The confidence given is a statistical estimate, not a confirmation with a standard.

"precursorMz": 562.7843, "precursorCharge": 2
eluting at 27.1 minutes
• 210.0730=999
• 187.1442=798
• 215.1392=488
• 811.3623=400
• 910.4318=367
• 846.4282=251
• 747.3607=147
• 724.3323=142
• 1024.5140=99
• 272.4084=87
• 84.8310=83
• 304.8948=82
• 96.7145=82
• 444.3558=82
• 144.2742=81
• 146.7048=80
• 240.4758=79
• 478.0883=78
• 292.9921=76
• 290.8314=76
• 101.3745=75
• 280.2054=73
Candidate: TLVSSSM[Oxidation]IDR
Certainty: high, 90%
Elemental formula: C45H81N13O18S
Explained intensity: 55%
Bonds covered: 3 of 9
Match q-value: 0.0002
Source protein: Phosphoglucomutase (pgm, P74643)
Position in protein: 371-380
Organism: Synechocystis sp.
Neutral mass: 1123.554 Da
Stretches of unproven order: T1-L2, S5-R10
Peak assignments: 187.1442 is a2 | 215.1392 is b2 | 724.3323 is y6 | 747.3607 is y7-64 | 811.3623 is y7 | 846.4282 is y8-64 | 910.4318 is y8

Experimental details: The sample analysed here came from Synechocystis sp. PCC 6803 substr. GT-I. Sample details: strain: PCC 6803 substrain GT-I; material: cells; medium: BG-11; setting: turbidostat photobioreactor, artificial day-night light regime, 7% CO2. Proteins were proteolysed with trypsin. The instrument in this experiment was Q Exactive HF; ions were fragmented by HCD.